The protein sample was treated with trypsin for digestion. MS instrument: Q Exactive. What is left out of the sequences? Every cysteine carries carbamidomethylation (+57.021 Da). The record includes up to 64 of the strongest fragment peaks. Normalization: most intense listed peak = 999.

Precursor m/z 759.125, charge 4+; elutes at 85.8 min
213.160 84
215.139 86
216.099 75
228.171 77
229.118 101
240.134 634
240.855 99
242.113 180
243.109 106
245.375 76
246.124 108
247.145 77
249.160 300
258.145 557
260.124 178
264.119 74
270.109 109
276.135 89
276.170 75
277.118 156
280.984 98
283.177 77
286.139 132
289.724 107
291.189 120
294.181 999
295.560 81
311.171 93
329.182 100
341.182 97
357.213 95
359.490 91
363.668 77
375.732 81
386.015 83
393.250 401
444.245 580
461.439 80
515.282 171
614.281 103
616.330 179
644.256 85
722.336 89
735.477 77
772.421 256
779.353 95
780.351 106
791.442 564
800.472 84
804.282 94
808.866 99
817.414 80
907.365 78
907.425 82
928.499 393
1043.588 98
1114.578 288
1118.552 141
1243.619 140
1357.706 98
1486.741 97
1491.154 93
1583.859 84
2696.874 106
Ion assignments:
294.181  y2
393.250  y3
791.442  y7
928.499  y8
1114.578  y9
1243.619  y10
722.336  y18^3
258.145  b3
329.182  b4
515.282  b6
772.421  b8
276.170  y2-18
240.134  b3-18
311.171  b4-18
228.171  internal VK
242.113  internal TAS-18
243.109  internal NQ
247.145  internal VF
260.124  internal TAS
270.109  internal PGD
277.118  internal FE
357.213  internal VKE
444.245  internal SVKE
Proposed sequence: GVTASVKEPGDSSWFELEWHGNQVVFK, 0.90
Modified residues: none | Formula: C139H201N35O42 | Monoisotopic mass: 3032.4668 Da | Matched intensity: 61% | Bond coverage: 11 of 26 | Precursor neutral mass: 3032.471 Da | Order not shown by the fragments: G1-T3, S5-V6, K7-E8, G10-L17, G21-V24, F26-K27